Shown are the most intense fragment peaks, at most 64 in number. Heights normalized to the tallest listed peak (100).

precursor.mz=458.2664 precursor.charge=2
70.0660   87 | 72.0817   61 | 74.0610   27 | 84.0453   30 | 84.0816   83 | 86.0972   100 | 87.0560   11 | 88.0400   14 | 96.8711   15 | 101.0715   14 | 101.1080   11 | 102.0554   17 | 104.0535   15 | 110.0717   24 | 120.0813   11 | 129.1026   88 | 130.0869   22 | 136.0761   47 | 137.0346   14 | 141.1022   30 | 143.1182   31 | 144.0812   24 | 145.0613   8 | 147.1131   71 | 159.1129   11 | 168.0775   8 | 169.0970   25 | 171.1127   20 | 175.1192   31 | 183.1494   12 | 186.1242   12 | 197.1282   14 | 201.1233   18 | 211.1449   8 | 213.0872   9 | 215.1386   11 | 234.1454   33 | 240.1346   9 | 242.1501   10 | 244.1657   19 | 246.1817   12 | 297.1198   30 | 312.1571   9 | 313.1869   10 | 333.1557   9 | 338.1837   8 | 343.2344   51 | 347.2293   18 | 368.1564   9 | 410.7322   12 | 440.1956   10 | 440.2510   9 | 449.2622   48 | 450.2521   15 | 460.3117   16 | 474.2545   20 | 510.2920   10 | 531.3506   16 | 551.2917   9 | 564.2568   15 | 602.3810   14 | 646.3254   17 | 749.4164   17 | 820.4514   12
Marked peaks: imm. Q-NH3 = 84.0453, imm. K-NH3 = 84.0816, imm. L/I = 86.0972, a1 = 101.0715, imm. K = 101.1080, y1-H2O = 129.1026, y1-NH3 = 130.0869, y1 = 147.1131, b2-H2O = 168.0775, y2 = 234.1454, b3-NH3 = 297.1198, y3 = 347.2293, b4-NH3 = 368.1564, precursor-H2O++ = 449.2622, y4 = 460.3117, y5 = 531.3506, b6-H2O = 551.2917
Top candidate: QGQAAIISK, 0.99
Modified residues: none | Formula: C39H70N12O13 | Theoretical neutral mass: 914.5185 Da | Mass error: -0.3 ppm | Share of listed intensity explained: 40% | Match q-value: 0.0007 | Protein: RHO1 GDP-GTP exchange protein 2 (ROM2, P51862) | Location: 1009-1017 | Protein's organism: Saccharomyces cerevisiae | Neutral mass: 914.518 Da | Order not shown by the fragments: Q1-A4

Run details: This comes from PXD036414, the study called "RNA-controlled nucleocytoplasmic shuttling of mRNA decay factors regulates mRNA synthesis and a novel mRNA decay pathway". The sample was obtained from Saccharomyces cerevisiae. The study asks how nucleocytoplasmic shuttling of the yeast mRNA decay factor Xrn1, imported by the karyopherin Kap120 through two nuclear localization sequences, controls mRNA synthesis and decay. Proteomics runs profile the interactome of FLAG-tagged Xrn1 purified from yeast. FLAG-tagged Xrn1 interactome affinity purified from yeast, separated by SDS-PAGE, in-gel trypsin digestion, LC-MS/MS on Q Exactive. Sample conditions: treatment: anti-FLAG pull-down (bait Xrn1-FLAG); extract: SDS-PAGE in-gel tryptic digest. Protease used: trypsin. The measurements used Q Exactive as the mass spectrometer and HCD for fragmentation.